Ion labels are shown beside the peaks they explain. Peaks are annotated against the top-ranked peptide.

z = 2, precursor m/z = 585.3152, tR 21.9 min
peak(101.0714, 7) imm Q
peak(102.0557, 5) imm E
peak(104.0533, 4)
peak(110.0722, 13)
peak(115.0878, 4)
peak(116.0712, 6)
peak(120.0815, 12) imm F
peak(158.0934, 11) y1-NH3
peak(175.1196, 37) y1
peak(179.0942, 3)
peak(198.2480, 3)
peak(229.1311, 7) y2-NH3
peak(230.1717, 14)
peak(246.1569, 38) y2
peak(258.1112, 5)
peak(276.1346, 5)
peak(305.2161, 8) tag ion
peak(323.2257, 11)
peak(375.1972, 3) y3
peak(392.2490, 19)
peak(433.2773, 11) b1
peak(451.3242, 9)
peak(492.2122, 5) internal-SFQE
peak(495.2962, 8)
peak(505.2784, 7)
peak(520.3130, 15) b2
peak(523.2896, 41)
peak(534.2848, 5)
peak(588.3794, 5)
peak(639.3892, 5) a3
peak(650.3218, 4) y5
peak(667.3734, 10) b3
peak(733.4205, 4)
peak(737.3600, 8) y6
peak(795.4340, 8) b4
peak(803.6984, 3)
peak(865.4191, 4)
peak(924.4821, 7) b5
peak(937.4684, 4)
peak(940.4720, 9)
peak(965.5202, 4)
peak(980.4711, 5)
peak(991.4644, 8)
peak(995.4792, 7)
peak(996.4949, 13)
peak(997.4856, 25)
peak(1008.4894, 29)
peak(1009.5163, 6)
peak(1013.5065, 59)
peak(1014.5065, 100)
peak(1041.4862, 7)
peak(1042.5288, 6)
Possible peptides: {"[TMTpro]-QSFQEAR": 0.99}
Modified residues: a TMTpro tag on the N-terminus | Chemical formula: C44[13C]7H81N13[15N]2O16 | Intensity explained: 31% | Cleavages seen: 6 of 6 | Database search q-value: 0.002 | Source protein: Nuclear distribution protein nudE-like 1 (Ndel1, Q9ERR1) | Residues: 28-34 | Organism: Mus musculus

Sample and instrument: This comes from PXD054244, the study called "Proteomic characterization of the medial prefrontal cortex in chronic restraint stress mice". The sample material stems from Mus musculus. Recorded for this sample: material: medial prefrontal cortex. Cleaved with trypsin. Acquisition instrument: Orbitrap Fusion Lumos.